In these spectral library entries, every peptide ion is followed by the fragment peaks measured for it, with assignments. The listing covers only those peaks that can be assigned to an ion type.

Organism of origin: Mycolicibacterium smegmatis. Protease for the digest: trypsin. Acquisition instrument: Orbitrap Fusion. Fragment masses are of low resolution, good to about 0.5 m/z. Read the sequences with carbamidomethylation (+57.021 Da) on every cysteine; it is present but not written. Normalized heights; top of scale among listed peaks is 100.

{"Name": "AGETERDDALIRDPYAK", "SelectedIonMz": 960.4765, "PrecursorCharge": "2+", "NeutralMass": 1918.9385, "peaks": [[1276.66, 3.3, "y11"], [1258.68, 4.3, "y11-H2O"], [1162.79, 3.7, "y10 13C"], [1161.67, 7.9, "y10"], [1144.59, 5.7, "y10-NH3"], [1059.61, 2.7, "b10 13C"], [1058.48, 4.7, "b10"], [1047.52, 7.3, "y9 13C"], [1046.63, 16.8, "y9"], [951.80, 57.8, "precursor-H2O^2"], [896.60, 100.0, "y15^2"], [887.69, 10.7, "b16^2 or y15-H2O^2"], [875.38, 9.3, "b8 13C"], [874.40, 29.7, "b8"], [832.00, 14.2, "y14^2"], [759.38, 20.1, "b7"], [722.03, 85.6, "b13^2"], [717.11, 12.7, "y12^2"], [644.36, 5.2, "b6"], [593.37, 4.0, "y5"], [479.18, 9.2, "y4 13C"], [478.25, 29.7, "y4"], [218.20, 4.5, "y2"], [147.08, 2.5, "y1"], [136.04, 2.4, "imm(Y)"]]}
Chance of being right: 99%

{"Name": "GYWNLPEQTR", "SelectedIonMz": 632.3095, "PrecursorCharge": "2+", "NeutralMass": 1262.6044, "peaks": [[1043.57, 14.2, "y8"], [858.47, 11.3, "y7 13C"], [857.45, 45.3, "y7"], [840.36, 7.6, "y7-NH3"], [744.52, 4.3, "y6 13C"], [743.41, 33.8, "y6"], [634.36, 8.4, "b5"], [617.33, 5.7, "b5-NH3"], [533.32, 8.0, "y4"], [521.08, 9.1, "b4"], [504.23, 4.9, "b4-NH3"], [407.24, 8.8, "b3"], [404.19, 11.1, "y3"], [386.27, 9.4, "y3-H2O"], [221.13, 3.9, "b2"], [193.13, 28.5, "a2"], [175.12, 14.6, "y1"], [159.13, 100.0, "imm(W)"], [136.15, 26.5, "imm(Y)"]]}
Chance of being right: 99%